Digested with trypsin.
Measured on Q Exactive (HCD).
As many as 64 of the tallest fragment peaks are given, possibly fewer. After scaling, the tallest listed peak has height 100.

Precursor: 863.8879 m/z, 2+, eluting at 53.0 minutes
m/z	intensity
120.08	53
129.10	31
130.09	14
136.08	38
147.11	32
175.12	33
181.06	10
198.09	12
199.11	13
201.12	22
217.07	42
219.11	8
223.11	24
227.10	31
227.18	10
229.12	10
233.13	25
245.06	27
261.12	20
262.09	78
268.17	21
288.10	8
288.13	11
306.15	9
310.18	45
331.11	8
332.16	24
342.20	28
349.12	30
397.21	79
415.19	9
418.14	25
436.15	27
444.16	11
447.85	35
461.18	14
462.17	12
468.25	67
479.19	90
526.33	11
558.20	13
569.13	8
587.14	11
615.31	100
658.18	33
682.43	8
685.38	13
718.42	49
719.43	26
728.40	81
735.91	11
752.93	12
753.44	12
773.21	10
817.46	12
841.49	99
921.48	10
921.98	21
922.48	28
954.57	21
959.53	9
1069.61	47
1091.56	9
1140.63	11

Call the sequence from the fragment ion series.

The precursor at m/z 863.8879, charge 2+, has a neutral mass of 1725.761 Da.

Take water plus a proton (19.018) as the start and read the y series from the C-terminus:
y1 147.11: +128.09 = K
y2 310.18: +163.07 = Y
y3 397.21: +87.03 = S
y4 468.25: +71.04 = A
y5 615.31: +147.06 = F
y6 728.40: +113.09 = L/I
y7 841.49: +113.09 = L/I
y8 954.57: +113.08 = L/I
y9 1069.61: +115.04 = D
End of the y ladder to MH+: 657.16 = a stretch that the mass alone does not identify

b ions: N-terminus first, starting mass one proton (1.007):
b2 262.09: +261.08 = a gap consistent with C(+57.02) + T, or M(+15.99) + N
b3 349.12: +87.03 = S
b4 436.15: +87.03 = S
b5 587.14: +150.99 = C(+47.98)
b6 658.18: +71.04 = A
b7 773.21: +115.03 = D

Partial sequence: {261.08}SSC(triox)ADLLLFASYK. Each L may be isoleucine.

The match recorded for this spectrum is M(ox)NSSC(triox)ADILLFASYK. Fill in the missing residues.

261.08: M(ox)N, 261.078 by calculation
The peptide's calculated mass is 1725.759 Da.

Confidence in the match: 0.90
Peak labels: 147.11 y1, 310.18 y2, 397.21 y3, 468.25 y4, 615.31 y5, 728.40 y6, 841.49 y7, 954.57 y8, 1069.61 y9, 1140.63 y10, 262.09 b2, 349.12 b3, 436.15 b4, 587.14 b5, 658.18 b6, 773.21 b7, 129.10 y1-H2O, 130.09 y1-NH3, 198.09 b2-CH4SO, 245.06 b2-NH3, 331.11 b3-H2O, 418.14 b4-H2O, 569.13 b5-H2O, 201.12 internal-DI-CO, 219.11 internal-FA, 227.18 internal-IL, 229.12 internal-DI, 288.13 internal-FAS-H2O, 306.15 internal-FAS, 342.20 internal-DIL, 120.08 immonium F, 136.08 immonium Y